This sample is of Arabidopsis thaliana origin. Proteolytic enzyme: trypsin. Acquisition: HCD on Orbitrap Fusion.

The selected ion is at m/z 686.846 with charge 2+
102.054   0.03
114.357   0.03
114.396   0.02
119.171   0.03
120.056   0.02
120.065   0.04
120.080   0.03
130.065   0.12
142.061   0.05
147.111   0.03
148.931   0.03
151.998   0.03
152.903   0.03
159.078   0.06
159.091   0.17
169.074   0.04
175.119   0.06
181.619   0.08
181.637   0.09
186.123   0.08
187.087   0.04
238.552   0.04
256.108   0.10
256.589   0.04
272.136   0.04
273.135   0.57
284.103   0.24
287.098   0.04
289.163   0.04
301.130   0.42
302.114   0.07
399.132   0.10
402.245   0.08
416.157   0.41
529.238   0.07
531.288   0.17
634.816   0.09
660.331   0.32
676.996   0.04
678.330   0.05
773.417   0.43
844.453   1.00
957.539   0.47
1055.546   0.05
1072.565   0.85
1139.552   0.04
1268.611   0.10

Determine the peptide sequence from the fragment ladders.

The precursor appears at m/z 686.846 with charge 2+; its neutral mass is 1371.677 Da.

y ions in order from the C-terminus, measured from water plus a proton (19.018):
y1 175.119: +156.101 = R
y2 289.163: +114.044 = N
y3 402.245: +113.082 = L/I
y4 531.288: +129.043 = E
y5 660.331: +129.043 = E
y6 773.417: +113.086 = L/I
y7 844.453: +71.036 = A
y8 957.539: +113.086 = L/I
y9 1072.565: +115.026 = D
End of the y ladder to MH+: 300.12 = a gap that could be H + Y, or N + W

b series, read from the N-terminus, starting from a proton (1.007):
b2 301.130: +300.123 = a gap that could be H + Y, or N + W
b3 416.157: +115.027 = D
b4 529.238: +113.081 = L/I

Together the steps give [gap 300.123]DLALEELNR, with each open stretch written as its mass. L = Leu or Ile.

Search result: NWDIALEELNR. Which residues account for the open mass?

NW weighs 300.122, for the gap of 300.123.
The peptide's calculated mass is 1371.678 Da.

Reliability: confident, 99%
Peak annotations: Imm-E = 102.054, Imm-W = 159.091, y1 = 175.119, y2-NH3 = 272.136, a2 = 273.135, b2-NH3 = 284.103, y2 = 289.163, b2 = 301.130, internal WD = 302.114, b3-NH3 = 399.132, y3 = 402.245, b3 = 416.157, b4 = 529.238, y4 = 531.288, y5 = 660.331, precursor-NH3(2+) = 678.330, y6 = 773.417, y7 = 844.453, y8 = 957.539, y9-NH3 = 1055.546, y9 = 1072.565